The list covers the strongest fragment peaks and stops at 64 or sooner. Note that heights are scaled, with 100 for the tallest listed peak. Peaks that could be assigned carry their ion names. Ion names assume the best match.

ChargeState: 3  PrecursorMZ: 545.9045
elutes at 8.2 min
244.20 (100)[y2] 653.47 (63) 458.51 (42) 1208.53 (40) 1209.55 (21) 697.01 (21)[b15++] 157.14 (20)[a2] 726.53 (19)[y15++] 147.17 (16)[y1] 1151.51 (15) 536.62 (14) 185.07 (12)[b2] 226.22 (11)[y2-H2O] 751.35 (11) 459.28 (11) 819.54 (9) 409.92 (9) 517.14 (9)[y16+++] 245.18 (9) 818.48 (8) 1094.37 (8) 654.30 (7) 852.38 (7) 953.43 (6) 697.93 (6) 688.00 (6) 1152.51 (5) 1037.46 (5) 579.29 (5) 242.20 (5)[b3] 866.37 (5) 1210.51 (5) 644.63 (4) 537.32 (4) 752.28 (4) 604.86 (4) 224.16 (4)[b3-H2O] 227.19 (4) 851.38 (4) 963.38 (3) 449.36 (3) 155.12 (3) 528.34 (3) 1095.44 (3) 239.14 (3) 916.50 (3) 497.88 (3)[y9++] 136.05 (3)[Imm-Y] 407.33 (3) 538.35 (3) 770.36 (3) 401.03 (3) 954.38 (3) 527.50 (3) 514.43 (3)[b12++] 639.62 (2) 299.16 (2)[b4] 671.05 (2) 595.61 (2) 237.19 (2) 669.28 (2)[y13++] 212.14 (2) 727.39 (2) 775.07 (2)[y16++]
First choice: SPGGGGNDGDRGSYDPK (99%)
Monoisotopic mass: 1634.6921 Da; Bond coverage: 8 of 16; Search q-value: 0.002; Observed mass: 1634.692 Da

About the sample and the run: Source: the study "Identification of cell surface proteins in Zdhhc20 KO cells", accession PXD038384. Sample origin: Mus musculus. Experimental condition: material: pancreatic cancer cells; genotype: wild type (parental); extract: cell surface biotinylation enrichment. The digest was prepared with trypsin. Fragmentation: HCD; instrument: Orbitrap Fusion Lumos. Fragment m/z values are accurate only to about 0.5.